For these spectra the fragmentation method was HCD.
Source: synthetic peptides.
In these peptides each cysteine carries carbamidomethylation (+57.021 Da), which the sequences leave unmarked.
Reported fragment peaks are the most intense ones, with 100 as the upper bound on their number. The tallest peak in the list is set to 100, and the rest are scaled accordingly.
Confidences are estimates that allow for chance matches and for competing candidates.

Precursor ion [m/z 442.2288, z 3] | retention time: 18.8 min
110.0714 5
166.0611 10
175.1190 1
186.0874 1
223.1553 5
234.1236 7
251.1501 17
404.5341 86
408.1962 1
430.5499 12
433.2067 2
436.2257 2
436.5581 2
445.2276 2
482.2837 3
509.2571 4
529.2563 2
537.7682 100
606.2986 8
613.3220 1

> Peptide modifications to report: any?
None to report.

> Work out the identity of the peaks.
* 175.1190 = y1 +R
* 445.2276 = y7^2
* 509.2571 = y8^2 +Q
* 537.7682 = y9^2 +G
* 606.2986 = y10^2 +H
* 404.5341 = y10^3
* 251.1501 = b2 +IH
* 436.2257 = b4 +GQ
* 482.2837 = y4-NH3
* 613.3220 = y5-NH3
* 529.2563 = y9-NH3^2
* 223.1553 = a2
* 436.5581 = p-NH3^3
* 186.0874 = internal GQ
* 110.0714 = immonium H

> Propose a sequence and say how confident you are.
IHGQMQMPRAR (0.99)